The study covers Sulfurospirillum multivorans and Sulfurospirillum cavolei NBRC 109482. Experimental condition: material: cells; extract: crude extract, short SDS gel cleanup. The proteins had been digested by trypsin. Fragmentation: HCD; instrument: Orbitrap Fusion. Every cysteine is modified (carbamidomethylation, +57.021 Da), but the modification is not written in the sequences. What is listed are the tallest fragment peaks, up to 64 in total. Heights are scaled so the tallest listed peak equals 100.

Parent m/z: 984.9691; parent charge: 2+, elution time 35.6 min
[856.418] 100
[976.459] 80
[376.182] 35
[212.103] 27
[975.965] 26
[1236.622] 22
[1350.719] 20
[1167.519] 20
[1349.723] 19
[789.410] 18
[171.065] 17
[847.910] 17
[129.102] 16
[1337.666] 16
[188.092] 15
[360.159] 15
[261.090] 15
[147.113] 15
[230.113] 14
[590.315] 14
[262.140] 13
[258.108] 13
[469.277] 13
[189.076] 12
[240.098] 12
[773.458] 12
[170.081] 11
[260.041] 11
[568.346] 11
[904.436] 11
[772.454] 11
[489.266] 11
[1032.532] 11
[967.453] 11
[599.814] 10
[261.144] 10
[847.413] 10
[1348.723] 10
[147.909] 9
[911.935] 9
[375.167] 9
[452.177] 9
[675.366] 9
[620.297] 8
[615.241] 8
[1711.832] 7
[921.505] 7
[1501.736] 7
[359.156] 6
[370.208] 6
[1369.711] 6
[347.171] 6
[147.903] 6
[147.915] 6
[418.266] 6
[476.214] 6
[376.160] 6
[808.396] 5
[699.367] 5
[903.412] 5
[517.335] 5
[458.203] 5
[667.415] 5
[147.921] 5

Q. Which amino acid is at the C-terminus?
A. That is lysine (K).

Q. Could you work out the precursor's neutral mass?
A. Neutral mass: 1967.924 Da; formula: (m/z − 1.00728) × 2.

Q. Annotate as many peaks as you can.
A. y1+ at 147.113, y2+ at 262.140, y3+ at 376.182, y4+ at 489.266, y5+ at 590.315, y7+ at 789.410, y8+ at 904.436, y9+ at 1032.532, y11+ at 1236.622, y12+ at 1337.666, y15+ at 1711.832, y15++ at 856.418, b2+ at 258.108, y1-H2O+ at 129.102, y3-NH3+ at 359.156, y15-H2O++ at 847.413, y15-NH3++ at 847.910, y16-H2O++ at 911.935, b2-H2O+ at 240.098, b4-NH3+ at 452.177, b5-NH3+ at 615.241, a2+ at 230.113, parent-H2O++ at 975.965, parent-NH3++ at 976.459, PN internal at 212.103, PNY internal at 375.167, PNYT internal at 476.214

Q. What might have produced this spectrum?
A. QEPNYTGFKDAQTINDK
Posterior probability: 0.99
Lower-ranked matches: none in contention

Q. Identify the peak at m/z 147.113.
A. Peak m/z 147.113 -> y1+: the last residue (K), charge 1+.

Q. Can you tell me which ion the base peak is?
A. The ion at m/z 856.418 is y15++, corresponding to the last 15 residues (PNYTGFKDAQTINDK), charge 2+.